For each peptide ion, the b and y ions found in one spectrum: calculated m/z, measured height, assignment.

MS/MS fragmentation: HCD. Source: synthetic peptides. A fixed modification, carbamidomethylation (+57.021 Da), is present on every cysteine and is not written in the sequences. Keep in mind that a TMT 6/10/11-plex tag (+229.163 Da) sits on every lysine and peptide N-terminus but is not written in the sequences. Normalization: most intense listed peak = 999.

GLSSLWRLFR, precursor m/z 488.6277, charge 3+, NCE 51
```
175.119 Th, 999 y1
287.192 Th, 909 b1
322.187 Th, 220 y2
400.276 Th, 749 b2
435.271 Th, 310 y3
487.308 Th, 789 b3
515.306 Th, 100 b7++
574.340 Th, 689 b4
687.424 Th, 90 b5
873.503 Th, 60 b6
890.536 Th, 40 y6
```

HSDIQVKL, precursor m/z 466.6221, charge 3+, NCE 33
```
132.102 Th, 50 y1
184.118 Th, 30 b1++
227.634 Th, 30 b2++
285.148 Th, 789 b3++
341.690 Th, 180 b4++
367.229 Th, 110 b1
405.719 Th, 310 b5++
454.261 Th, 40 b2
455.253 Th, 20 b6++
489.360 Th, 759 y2
569.288 Th, 999 b3
588.428 Th, 509 y3
633.882 Th, 20 b7++
682.372 Th, 380 b4
716.487 Th, 160 y4
810.431 Th, 170 b5
```

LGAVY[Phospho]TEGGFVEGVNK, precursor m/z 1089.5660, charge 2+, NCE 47
```
343.254 Th, 539 b1
376.276 Th, 330 y1
400.276 Th, 999 b2
471.313 Th, 989 b3
490.319 Th, 220 y2
570.381 Th, 390 b4
589.387 Th, 50 y3
646.409 Th, 130 y4
775.451 Th, 40 y5
813.411 Th, 90 b5
914.459 Th, 20 b6
1043.501 Th, 20 b7
1078.609 Th, 30 y8
1157.544 Th, 20 b9
```

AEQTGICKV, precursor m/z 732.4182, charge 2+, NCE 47
```
301.207 Th, 829 b1
430.250 Th, 999 b2
475.344 Th, 230 y2
558.308 Th, 500 b3
635.375 Th, 330 y3
659.356 Th, 260 b4
716.378 Th, 519 b5
748.459 Th, 50 y4
805.480 Th, 120 y5
829.462 Th, 120 b6
906.528 Th, 70 y6
989.492 Th, 40 b7
1034.587 Th, 10 y7
```

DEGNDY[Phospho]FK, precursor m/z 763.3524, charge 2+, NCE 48
```
345.197 Th, 999 b1
376.276 Th, 390 y1
474.240 Th, 320 b2
523.344 Th, 200 y2
531.261 Th, 160 b3
645.304 Th, 160 b4
760.331 Th, 579 b5
766.374 Th, 60 y3
```

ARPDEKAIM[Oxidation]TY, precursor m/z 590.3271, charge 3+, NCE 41
```
182.081 Th, 789 y1
229.158 Th, 130 b2++
283.129 Th, 310 y2
301.207 Th, 140 b1
335.198 Th, 999 b4++
399.719 Th, 240 b5++
457.308 Th, 260 b2
578.348 Th, 719 b6++
613.867 Th, 430 b7++
669.388 Th, 509 b4
798.431 Th, 480 b5
```

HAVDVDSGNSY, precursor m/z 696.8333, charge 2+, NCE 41
```
182.081 Th, 140 y1
269.113 Th, 100 y2
367.229 Th, 430 b1
376.219 Th, 20 b5++
433.732 Th, 80 b6++
438.266 Th, 519 b2
477.248 Th, 10 b7++
537.335 Th, 270 b3
652.362 Th, 999 b4
751.430 Th, 110 b5
866.457 Th, 240 b6
953.489 Th, 40 b7
1010.510 Th, 40 b8
1124.553 Th, 10 b9
```

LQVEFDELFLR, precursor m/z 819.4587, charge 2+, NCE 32
```
175.119 Th, 539 y1
288.203 Th, 60 y2
343.254 Th, 629 b1
435.271 Th, 70 y3
471.313 Th, 480 b2
548.355 Th, 370 y4
570.381 Th, 240 b3
677.398 Th, 999 y5
699.424 Th, 360 b4
792.425 Th, 70 y6
846.492 Th, 120 b5
939.493 Th, 200 y7
961.519 Th, 779 b6
1068.536 Th, 200 y8
1090.562 Th, 490 b7
1167.604 Th, 210 y9
1203.646 Th, 270 b8
1295.663 Th, 340 y10
1350.714 Th, 170 b9
1463.798 Th, 110 b10
```